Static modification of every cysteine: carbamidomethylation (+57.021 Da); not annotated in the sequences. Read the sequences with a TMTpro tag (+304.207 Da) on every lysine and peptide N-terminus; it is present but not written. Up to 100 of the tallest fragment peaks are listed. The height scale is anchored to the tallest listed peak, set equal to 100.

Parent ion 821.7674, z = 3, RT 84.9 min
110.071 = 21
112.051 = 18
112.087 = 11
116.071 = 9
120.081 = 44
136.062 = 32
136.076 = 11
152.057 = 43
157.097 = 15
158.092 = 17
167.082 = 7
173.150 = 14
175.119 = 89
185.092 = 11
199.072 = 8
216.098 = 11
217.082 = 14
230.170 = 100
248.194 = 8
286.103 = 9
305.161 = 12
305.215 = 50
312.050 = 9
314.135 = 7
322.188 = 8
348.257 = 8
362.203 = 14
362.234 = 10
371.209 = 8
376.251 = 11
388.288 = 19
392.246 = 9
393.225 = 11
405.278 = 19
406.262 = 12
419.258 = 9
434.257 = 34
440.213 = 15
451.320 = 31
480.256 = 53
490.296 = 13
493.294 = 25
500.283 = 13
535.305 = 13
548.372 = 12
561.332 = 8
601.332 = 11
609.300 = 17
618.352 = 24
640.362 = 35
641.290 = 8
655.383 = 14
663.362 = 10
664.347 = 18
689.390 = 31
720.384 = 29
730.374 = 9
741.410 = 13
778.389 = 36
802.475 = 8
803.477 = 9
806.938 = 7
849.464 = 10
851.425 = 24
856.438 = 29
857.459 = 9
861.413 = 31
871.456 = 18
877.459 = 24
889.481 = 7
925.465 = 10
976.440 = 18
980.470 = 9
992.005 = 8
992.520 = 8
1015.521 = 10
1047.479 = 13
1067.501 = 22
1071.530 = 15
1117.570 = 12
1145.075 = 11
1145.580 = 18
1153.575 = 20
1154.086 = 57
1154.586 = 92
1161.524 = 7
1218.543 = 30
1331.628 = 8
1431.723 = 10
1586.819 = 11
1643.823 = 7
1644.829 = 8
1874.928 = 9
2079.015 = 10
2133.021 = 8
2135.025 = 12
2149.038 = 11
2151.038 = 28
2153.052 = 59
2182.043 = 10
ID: ETENVKSSEEIESAFR (confidence 99%)
Chemical formula: C93[13C]14H173N23[15N]4O38
Protein match: Spectrin alpha chain, non-erythrocytic 1 (SPTAN1, Q13813)
Protein positions: 2399-2414
Measured neutral mass: 2462.280 Da
Order not shown by the fragments: none
Peak assignments: y(1) = 175.119, y(2) = 322.188, y(3) = 393.225, y(4) = 480.256, y(5) = 609.300, y(7) = 851.425, y(8) = 980.470, y(9) = 1067.501, y(15)++ = 1015.521, b(1) = 434.257, b(2) = 535.305, b(3) = 664.347, b(4) = 778.389, b(5) = 877.459, b(6)++ = 655.383, b(9)++ = 806.938, b(10)++ = 871.456, b(12)++ = 992.520, y(1)-NH3 = 158.092, y(2)-NH3 = 305.161, a(1) = 406.262, a(5) = 849.464, imm. R-NH3 = 112.087, imm. F = 120.081, tag ion = 305.215

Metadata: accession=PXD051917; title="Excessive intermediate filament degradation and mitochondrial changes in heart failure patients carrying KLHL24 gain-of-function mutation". The sample is from Homo sapiens. Digest: trypsin. Measured on Orbitrap Exploris 480 (HCD).